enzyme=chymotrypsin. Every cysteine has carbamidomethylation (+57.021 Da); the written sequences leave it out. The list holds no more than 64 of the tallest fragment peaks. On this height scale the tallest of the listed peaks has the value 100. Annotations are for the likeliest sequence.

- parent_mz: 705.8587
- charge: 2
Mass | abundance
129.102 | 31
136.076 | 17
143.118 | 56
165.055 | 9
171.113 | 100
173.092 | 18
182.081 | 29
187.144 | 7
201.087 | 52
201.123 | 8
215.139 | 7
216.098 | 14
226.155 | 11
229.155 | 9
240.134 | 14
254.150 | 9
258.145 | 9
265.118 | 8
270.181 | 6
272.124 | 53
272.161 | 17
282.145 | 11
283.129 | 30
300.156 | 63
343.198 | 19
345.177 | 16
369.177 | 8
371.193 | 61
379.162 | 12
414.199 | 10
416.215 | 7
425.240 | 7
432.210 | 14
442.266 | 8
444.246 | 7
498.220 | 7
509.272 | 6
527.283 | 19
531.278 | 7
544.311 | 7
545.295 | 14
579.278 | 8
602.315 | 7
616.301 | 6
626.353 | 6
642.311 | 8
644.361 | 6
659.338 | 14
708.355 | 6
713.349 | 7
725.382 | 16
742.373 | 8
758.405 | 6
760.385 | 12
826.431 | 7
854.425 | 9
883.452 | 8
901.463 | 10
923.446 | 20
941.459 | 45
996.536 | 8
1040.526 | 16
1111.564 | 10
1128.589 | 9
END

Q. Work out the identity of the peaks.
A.
182.081: y1 +Y
283.129: y2 +T
725.382: y6
854.425: y7 +E
941.459: y8 +S
1040.526: y9 +V
1111.564: y10 +A
171.113: b2 +VA
300.156: b3 +E
371.193: b4 +A
901.463: b9
1128.589: b11 +LN
265.118: y2-H2O
379.162: y3-H2O
579.278: y5-H2O
708.355: y6-NH3
923.446: y8-H2O
282.145: b3-H2O
883.452: b9-H2O
996.536: b10-H2O
143.118: a2
272.161: a3
343.198: a4
173.092: internal AE-CO
201.087: internal AE
201.123: internal SL
216.098: internal NT
240.134: internal EK-H2O
258.145: internal EK
272.124: internal AEA
345.177: internal SEK
416.215: internal SLNT
432.210: internal SEKS
444.246: internal VSEK
136.076: imm. Y

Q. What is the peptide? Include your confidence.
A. VAEAVSEKSLNTY - very high

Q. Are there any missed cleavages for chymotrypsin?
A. 1, namely after L10.